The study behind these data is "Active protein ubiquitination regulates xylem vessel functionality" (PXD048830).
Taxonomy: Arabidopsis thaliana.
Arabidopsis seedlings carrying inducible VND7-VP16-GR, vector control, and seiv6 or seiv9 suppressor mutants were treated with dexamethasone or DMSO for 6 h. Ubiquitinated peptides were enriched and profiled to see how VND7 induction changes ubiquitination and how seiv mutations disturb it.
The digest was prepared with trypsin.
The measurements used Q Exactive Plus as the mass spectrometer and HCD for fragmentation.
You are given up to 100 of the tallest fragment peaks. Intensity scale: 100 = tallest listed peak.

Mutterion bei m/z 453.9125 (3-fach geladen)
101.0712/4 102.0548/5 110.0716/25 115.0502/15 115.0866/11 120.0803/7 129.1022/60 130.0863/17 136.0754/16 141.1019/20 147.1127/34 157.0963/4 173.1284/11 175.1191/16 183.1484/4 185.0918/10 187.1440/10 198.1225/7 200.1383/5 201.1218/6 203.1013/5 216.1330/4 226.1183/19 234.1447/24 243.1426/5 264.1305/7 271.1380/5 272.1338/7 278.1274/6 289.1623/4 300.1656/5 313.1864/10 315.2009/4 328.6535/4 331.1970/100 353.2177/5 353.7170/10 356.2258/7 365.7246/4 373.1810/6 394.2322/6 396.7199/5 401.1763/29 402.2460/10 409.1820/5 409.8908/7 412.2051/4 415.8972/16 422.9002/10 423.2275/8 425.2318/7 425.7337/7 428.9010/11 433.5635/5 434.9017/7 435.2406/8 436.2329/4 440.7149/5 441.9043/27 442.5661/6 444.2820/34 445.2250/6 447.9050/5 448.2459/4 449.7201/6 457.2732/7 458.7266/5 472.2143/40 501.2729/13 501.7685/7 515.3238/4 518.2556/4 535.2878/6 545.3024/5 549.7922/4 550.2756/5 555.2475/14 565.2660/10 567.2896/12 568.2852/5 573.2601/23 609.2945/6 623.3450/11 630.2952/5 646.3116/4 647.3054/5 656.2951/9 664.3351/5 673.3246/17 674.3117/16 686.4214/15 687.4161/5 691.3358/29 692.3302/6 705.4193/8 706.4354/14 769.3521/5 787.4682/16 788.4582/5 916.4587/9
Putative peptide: RDEATTK[GG]IPSK, firm
Modified residues: a diglycine remnant of ubiquitin on K7
Share of listed intensity explained: 46%
Bonds covered: 9 of 10
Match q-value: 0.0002
Precursor neutral mass: 1358.716 Da
Stretches of unproven order: R1-D2
Fragment matches: 102.0548 immonium E, 129.1022 y1-H2O, 130.0863 y1-NH3, 147.1127 y1, 157.0963 y3-H2O 2+, 216.1330 y2-H2O, 234.1447 y2, 272.1338 b2, 278.1274 b5-H2O 2+, 313.1864 y3-H2O, 328.6535 b6-H2O 2+, 331.1970 y3, 373.1810 a3, 394.2322 y6 2+, 401.1763 b3, 444.2820 y4, 447.9050 precursor-H2O 3+, 449.7201 b7-H2O 2+, 457.2732 TK[GG]I internal, 458.7266 b7 2+, 472.2143 b4, 555.2475 b5-H2O, 573.2601 b5, 646.3116 a6, 656.2951 b6-H2O, 674.3117 b6, 686.4214 y5, 787.4682 y6, 916.4587 b7